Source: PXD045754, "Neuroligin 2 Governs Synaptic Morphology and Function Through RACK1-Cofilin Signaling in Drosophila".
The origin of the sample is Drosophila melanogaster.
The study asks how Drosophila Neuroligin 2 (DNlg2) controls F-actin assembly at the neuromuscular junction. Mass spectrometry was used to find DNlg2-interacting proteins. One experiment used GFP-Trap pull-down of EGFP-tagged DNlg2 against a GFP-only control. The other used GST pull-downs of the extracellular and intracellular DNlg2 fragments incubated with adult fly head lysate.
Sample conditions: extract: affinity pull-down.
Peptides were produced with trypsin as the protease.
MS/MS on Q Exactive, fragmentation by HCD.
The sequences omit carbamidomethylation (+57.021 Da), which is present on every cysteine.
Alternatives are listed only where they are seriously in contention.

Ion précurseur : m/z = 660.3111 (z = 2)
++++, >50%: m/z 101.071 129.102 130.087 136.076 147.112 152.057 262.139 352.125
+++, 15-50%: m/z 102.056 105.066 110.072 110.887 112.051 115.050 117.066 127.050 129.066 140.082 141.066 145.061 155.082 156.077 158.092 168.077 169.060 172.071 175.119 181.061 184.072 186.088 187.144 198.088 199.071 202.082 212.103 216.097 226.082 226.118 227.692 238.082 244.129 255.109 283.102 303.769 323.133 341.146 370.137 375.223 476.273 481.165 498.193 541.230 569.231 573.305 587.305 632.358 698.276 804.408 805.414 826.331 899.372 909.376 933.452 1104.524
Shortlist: {"QGGGSEAEQTIDK": "90%"}
Chemical formula: C52H86N16O24; Mass error: +5.7 ppm; Matched intensity: 45%; Cleavages seen: 7 of 12; Measured neutral mass: 1318.608 Da
Labelled peaks: a1 (101.071) | immonium E (102.056) | y1-H2O (129.102) | y1-NH3 (130.087) | y1 (147.112) | a2 (158.092) | b2-H2O (168.077) | b2-NH3 (169.060) | int(GGG) (172.071) | int(GGS-H2O) (184.072) | b2 (186.088) | int(GGS) (202.082) | b3-NH3 (226.082) | y2-H2O (244.129) | y2 (262.139) | b4-NH3 (283.102) | b5-NH3 (370.137) | y3 (375.223) | y4 (476.273) | b6-H2O (498.193) | b7-H2O (569.231) | y5-NH3 (587.305) | b8-H2O (698.276) | y7 (804.408) | b9-H2O (826.331) | y8 (933.452)